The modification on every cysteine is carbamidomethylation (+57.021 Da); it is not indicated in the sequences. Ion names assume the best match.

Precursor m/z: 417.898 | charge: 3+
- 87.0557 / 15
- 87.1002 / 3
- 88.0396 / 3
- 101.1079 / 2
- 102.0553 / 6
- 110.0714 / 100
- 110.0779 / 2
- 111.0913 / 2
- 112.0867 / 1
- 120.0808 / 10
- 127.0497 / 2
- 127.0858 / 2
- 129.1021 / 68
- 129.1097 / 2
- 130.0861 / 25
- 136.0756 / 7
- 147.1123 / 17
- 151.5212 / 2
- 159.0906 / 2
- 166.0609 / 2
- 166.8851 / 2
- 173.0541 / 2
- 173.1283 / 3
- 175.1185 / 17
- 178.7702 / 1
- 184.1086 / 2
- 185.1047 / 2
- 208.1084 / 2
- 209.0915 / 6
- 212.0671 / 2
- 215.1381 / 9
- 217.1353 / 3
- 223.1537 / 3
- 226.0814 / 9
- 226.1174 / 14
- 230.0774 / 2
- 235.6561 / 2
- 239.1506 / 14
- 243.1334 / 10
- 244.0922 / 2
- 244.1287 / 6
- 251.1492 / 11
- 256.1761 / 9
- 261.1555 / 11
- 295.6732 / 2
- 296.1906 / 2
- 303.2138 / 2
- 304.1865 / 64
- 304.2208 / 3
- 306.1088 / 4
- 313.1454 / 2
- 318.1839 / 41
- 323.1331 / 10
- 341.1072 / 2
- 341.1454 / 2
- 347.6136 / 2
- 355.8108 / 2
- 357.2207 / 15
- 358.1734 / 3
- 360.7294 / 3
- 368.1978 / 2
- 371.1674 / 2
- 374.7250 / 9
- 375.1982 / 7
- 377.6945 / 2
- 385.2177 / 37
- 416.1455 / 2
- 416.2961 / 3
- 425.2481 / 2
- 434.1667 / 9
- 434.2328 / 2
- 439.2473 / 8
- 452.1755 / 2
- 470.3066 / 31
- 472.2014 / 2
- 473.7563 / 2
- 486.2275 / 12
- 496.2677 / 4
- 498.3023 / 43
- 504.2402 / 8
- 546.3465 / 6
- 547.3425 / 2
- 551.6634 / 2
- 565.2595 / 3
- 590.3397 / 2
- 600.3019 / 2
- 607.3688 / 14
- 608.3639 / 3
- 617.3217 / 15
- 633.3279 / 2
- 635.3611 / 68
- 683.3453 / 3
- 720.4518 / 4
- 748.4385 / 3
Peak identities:
* 147.1123 = y1
* 261.1555 = y2
* 375.1982 = y3
* 504.2402 = y4
* 617.3217 = y5
* 377.6945 = y6++
* 434.2328 = y7++
* 256.1761 = b2
* 385.2177 = b3
* 498.3023 = b4
* 635.3611 = b5
* 318.1839 = b5++
* 748.4385 = b6
* 374.7250 = b6++
* 439.2473 = b7++
* 496.2677 = b8++
* 129.1021 = y1-H2O
* 130.0861 = y1-NH3
* 244.1287 = y2-NH3
* 358.1734 = y3-NH3
* 486.2275 = y4-H2O
* 600.3019 = y5-NH3
* 239.1506 = b2-NH3
* 120.0808 = b2-NH3++
* 184.1086 = b3-H2O++
* 357.2207 = a3
* 470.3066 = a4
* 607.3688 = a5
* 720.4518 = a6
* 215.1381 = internal-EI-CO
* 223.1537 = internal-IH-CO
* 226.0814 = internal-EN-H2O
* 243.1334 = internal-EI
* 244.0922 = internal-EN
* 251.1492 = internal-IH
* 87.0557 = imm(N)
* 101.1079 = imm(K)
* 102.0553 = imm(E)
* 110.0714 = imm(H)
* 112.0867 = imm(R-NH3)
Potential peptides:
- VREIHLENNK [99%]
Mods: none | Molecular formula: C53H90N18O17 | Explained intensity: 74% | Bonds covered: 8 of 9 | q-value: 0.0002 | From protein: Asporin (ASPN, Q9BXN1) | Species: Homo sapiens | Neutral mass: 1250.672 Da | Order taken from the database: V1-R2

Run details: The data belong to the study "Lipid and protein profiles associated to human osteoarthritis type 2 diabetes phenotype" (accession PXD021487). The biological source of the sample is Homo sapiens. The sample: material: cartilage tissue; clinical group: osteoarthritis; extract: tryptic peptide digest. Digestion protease: trypsin. Acquisition details: instrument Q Exactive, fragmentation HCD.